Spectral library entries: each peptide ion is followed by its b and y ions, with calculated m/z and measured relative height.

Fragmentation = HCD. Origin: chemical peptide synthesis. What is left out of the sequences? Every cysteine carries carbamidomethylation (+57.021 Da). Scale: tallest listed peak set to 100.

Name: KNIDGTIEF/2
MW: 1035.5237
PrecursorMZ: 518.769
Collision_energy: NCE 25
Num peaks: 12
166.086 100 y1
295.129 20 y2
315.166 1 b6²⁺
356.229 7 b3
371.708 2 b7²⁺
408.213 3 y3
436.230 6 b8²⁺
471.256 9 b4
528.278 2 b5
629.325 43 b6
742.409 90 b7
871.452 96 b8

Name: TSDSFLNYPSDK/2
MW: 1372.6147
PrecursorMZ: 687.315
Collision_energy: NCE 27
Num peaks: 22
147.113 4 y1
189.087 31 b2
262.140 5 y2
304.114 18 b3
349.172 9 y3
391.146 15 b4
446.225 100 y4
492.245 2 y8²⁺
535.761 1 y9²⁺
538.214 10 b5
593.275 2 y10²⁺
609.288 39 y5
636.791 2 y11²⁺
651.298 6 b6
723.331 53 y6
765.341 3 b7
836.415 64 y7
928.405 9 b8
983.483 35 y8
1070.515 33 y9
1185.542 43 y10
1272.574 6 y11

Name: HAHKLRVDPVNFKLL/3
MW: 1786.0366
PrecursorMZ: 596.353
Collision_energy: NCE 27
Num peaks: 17
132.102 13 y1
209.103 53 b2
245.186 37 y2
346.162 3 b3
373.281 8 y3
421.759 3 b7²⁺
479.272 100 b8²⁺
527.799 3 b9²⁺
577.333 15 b10²⁺
634.355 55 b11²⁺
707.889 71 b12²⁺
771.936 58 b13²⁺
789.978 24 y13²⁺
825.496 6 y14²⁺
830.513 29 y7
842.511 5 b7
957.538 8 b8

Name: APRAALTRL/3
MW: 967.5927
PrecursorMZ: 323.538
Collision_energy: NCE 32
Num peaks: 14
132.102 5 y1
163.103 6 b3²⁺
169.097 2 b2
198.621 7 b4²⁺
288.203 9 y2
325.198 23 b3
389.251 92 y3
396.235 54 b4
400.759 18 y7²⁺
449.285 100 y8²⁺
467.272 24 b5
502.335 32 y4
573.372 13 y5
644.409 32 y6

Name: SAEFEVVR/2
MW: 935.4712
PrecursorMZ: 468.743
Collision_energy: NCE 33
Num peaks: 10
159.076 62 b2
175.119 35 y1
274.187 21 y2
288.119 16 b3
325.187 2 y5²⁺
373.256 34 y3
502.298 53 y4
649.367 100 y5
778.409 83 y6
849.446 6 y7

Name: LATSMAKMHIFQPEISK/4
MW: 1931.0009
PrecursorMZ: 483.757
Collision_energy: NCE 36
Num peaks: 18
147.113 45 y1
185.128 36 b2
234.145 80 y2
287.166 15 y5²⁺
347.229 44 y3
476.271 6 y4
486.244 16 b9²⁺
549.801 5 y9²⁺
573.324 100 y5
701.383 6 y6
714.887 11 y12²⁺
780.407 6 y13²⁺
823.923 14 y14²⁺
848.451 33 y7
961.535 15 y8
971.480 10 b9
1098.594 16 y9
1229.635 5 y10

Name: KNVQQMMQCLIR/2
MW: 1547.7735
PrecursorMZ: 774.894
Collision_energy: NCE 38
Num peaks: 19
175.119 82 y1
243.145 29 b2
288.203 15 y2
342.214 26 b3
401.287 13 y3
561.318 23 y4
598.331 4 b5
689.376 29 y5
710.846 3 y11²⁺
729.371 5 b6
820.417 60 y6
860.412 4 b7
951.457 83 y7
988.470 4 b8
1079.516 100 y8
1148.501 3 b9
1207.574 97 y9
1306.643 65 y10
1420.686 55 y11

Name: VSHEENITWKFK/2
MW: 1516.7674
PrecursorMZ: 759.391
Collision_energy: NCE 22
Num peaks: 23
147.113 4 y1
294.181 18 y2
324.167 12 b3
422.276 9 y3
453.209 12 b4
582.252 8 b5
608.355 7 y4
612.804 2 b10²⁺
666.341 100 y10²⁺
686.338 22 b11²⁺
696.295 4 b6
709.403 12 y5
709.857 37 y11²⁺
809.379 12 b7
822.487 3 y6
910.427 7 b8
936.530 10 y7
1065.573 14 y8
1096.506 9 b9
1194.615 15 y9
1224.601 9 b10
1331.674 2 y10
1371.669 2 b11

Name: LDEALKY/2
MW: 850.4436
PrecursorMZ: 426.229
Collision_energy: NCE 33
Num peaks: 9
182.081 28 y1
229.118 47 b2
310.176 100 y2
358.161 10 b3
423.260 20 y3
429.198 25 b4
494.297 16 y4
623.340 24 y5
738.367 45 y6

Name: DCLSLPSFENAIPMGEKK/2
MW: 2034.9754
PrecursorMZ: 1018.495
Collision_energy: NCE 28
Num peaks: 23
147.113 4 y1
275.208 6 y2
276.065 33 b2
389.149 20 b3
404.250 1 y3
461.272 5 y4
476.181 28 b4
589.265 6 b5
592.312 3 y5
689.365 100 y6
724.366 27 y13²⁺
780.908 11 y14²⁺
802.449 7 y7
824.424 8 y15²⁺
873.486 5 y8
880.966 6 y16²⁺
960.982 6 y17²⁺
987.529 7 y9
1116.572 6 y10
1234.541 4 b11
1347.625 3 b12
1350.672 4 y12
1447.725 35 y13

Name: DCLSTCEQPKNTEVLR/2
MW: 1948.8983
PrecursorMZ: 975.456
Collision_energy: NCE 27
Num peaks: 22
175.119 16 y1
276.065 22 b2
387.271 13 y3
389.149 17 b3
476.181 10 b4
617.362 13 y5
687.346 19 y11²⁺
731.405 13 y6
737.870 24 y12²⁺
781.386 45 y13²⁺
837.928 34 y14²⁺
859.500 8 y7
917.943 68 y15²⁺
956.552 100 y8
994.360 9 b8
1084.611 24 y9
1213.654 22 y10
1373.684 21 y11
1434.599 6 b12
1474.732 14 y12
1561.764 22 y13
1563.641 8 b13

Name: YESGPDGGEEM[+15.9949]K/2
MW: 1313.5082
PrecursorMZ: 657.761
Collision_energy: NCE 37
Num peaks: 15
147.113 12 y1
293.113 100 b2
294.148 31 y2
380.145 9 b3
423.191 9 y3
439.682 75 y8²⁺
468.192 12 y9²⁺
552.233 6 y4
609.255 16 y5
666.276 59 y6
763.289 6 b8
781.303 56 y7
878.356 31 y8
935.378 16 y9
1022.410 31 y10